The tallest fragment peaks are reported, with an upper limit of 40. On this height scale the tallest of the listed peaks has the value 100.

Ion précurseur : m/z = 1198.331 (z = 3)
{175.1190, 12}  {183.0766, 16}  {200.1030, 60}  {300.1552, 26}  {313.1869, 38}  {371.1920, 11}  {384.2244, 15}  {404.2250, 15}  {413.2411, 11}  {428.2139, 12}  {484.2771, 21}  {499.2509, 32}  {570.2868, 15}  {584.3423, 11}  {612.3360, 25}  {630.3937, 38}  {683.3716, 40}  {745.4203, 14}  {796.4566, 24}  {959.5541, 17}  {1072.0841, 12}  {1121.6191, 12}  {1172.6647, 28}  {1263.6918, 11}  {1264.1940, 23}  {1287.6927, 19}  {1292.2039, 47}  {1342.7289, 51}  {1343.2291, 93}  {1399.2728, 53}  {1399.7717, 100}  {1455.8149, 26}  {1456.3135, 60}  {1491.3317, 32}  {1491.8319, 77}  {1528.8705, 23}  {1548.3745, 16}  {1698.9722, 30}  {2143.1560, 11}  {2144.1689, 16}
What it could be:
1) AQLADIAILTGGQVVSEEVGLKLDNVTLDLLGTAR: very strong, 99%
Elemental formula: C157H270N42O53 | Explained intensity: 96% | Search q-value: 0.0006 | Neutral mass: 3591.971 Da | Order taken from the database: A1-Q2, G12-V14, S16-V19, G20-L21, K22-L23, N25-V26, T27-L28, G32-A34
Peak identities:
175.1190: y1
404.2250: y4
630.3937: y6
745.4203: y7
959.5541: y9
1172.6647: y11
1287.6927: y12
1528.8705: y14
1698.9722: y16
2143.1560: y20
1072.0841: y20²⁺
1121.6191: y21²⁺
1263.6918: y24²⁺
1292.2039: y25²⁺
1342.7289: y26²⁺
1399.2728: y27²⁺
1455.8149: y28²⁺
1491.3317: y29²⁺
200.1030: b2
313.1869: b3
384.2244: b4
499.2509: b5
612.3360: b6
683.3716: b7
796.4566: b8
183.0766: b2-NH3
584.3423: a6
300.1552: int LAD
371.1920: int ADIA
413.2411: int LADI
428.2139: int QLAD
1264.1940: y24²⁺ 13C
1343.2291: y26²⁺ 13C
1399.7717: y27²⁺ 13C
1456.3135: y28²⁺ 13C
1491.8319: y29²⁺ 13C
2144.1689: y20 13C

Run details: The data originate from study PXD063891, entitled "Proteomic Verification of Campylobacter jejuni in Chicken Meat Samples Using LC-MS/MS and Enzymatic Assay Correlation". Sample details: material: bacterial colonies isolated from retail chicken meat; medium: selective agar, microaerobic, 37 °C; extract: whole-cell lysate, in-gel trypsin digest. Proteolytic enzyme: trypsin. Which instrument? Orbitrap Exploris 240.